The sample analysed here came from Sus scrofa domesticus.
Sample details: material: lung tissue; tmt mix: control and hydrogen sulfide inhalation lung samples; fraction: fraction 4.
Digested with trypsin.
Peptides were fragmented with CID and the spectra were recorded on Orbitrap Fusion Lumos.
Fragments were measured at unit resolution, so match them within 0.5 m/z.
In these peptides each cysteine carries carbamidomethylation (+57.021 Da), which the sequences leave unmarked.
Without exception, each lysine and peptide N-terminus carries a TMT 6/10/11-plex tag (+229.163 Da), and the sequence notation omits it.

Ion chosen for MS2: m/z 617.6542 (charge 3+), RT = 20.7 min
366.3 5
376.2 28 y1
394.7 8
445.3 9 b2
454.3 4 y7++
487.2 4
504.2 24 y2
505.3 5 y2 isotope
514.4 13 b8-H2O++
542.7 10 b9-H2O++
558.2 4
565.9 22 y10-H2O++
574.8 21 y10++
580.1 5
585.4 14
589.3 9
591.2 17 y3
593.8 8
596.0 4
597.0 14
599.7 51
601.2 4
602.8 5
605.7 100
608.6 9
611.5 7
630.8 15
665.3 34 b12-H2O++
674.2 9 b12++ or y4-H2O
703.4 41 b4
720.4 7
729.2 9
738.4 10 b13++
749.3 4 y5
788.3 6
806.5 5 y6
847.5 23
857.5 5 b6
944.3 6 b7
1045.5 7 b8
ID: SQEEPGSTGGTSQK
ID confidence: 0.99
Modified residues: only the fixed ones | Molecular formula: C70[13C]8H129N19[15N]2O30 | Mass error: -0.8 ppm | Bonds covered: 9 of 13 | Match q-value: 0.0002 | Measured neutral mass: 1849.941 Da | Order not shown by the fragments: S1-Q2, P5-G6, G10-T11